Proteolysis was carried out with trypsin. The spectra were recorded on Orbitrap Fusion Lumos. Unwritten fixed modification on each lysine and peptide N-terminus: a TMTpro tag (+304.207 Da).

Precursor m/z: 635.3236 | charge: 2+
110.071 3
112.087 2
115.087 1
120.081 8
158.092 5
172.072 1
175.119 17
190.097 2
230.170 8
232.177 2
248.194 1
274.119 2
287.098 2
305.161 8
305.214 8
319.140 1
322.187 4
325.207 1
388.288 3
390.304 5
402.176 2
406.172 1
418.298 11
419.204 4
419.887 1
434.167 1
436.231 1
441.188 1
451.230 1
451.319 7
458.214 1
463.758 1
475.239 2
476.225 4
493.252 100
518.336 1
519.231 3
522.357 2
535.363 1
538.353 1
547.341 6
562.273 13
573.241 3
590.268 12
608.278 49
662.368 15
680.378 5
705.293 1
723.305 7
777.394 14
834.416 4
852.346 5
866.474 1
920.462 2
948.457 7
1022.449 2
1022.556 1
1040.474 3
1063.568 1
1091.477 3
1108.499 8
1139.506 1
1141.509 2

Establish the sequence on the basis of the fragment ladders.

Precursor (2+) at m/z 635.3236: neutral mass 1268.633 Da.

y series, C-terminal residue first, counted from water plus a proton (19.018):
y1 175.119: +156.101 = R
y2 322.187: +147.068 = F
y3 436.231: +114.044 = N
y4 493.252: +57.021 = G
y5 608.278: +115.026 = perhaps D
y6 723.305: +115.027 = D
y7 852.346: +129.041 = E
What remains between the final y ion and the whole peptide (MH+)? 417.29 = L/I with the terminal +304.21

b ions read from the N-terminal end; the starting point is a proton (1.007):
b1 418.298: +417.291 = L/I with the terminal +304.21
b2 547.341: +129.043 = E
b3 662.368: +115.027 = D
b4 777.394: +115.026 = perhaps D
b5 834.416: +57.022 = G
b6 948.457: +114.041 = N
Gap from the last b ion to MH+ - H2O: 303.17 = a gap that could be F + R

Partial sequence: LED(115.026 Da)GNFR. Read L as L or I.

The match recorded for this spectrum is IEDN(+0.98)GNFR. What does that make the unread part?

N(+0.98) accounts for the 115.026 gap (calc. 115.027).
The whole peptide comes to 1268.632 Da, against 1268.633 measured.

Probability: 0.99
Peak identities:
112.087 → imm. R-NH3
120.081 → imm. F
158.092 → y1-NH3
172.072 → int. GN
175.119 → y1
287.098 → int. N(+0.98)GN
305.161 → y2-NH3
305.214 → whole tag
319.140 → int. GNF
322.187 → y2
390.304 → a1
418.298 → b1
419.204 → y3-NH3
434.167 → int. N(+0.98)GNF
436.231 → y3
475.239 → y4-H2O
476.225 → y4-NH3
493.252 → y4
547.341 → b2
608.278 → y5
662.368 → b3
705.293 → y6-H2O
723.305 → y6
777.394 → b4
834.416 → b5
852.346 → y7
920.462 → a6
948.457 → b6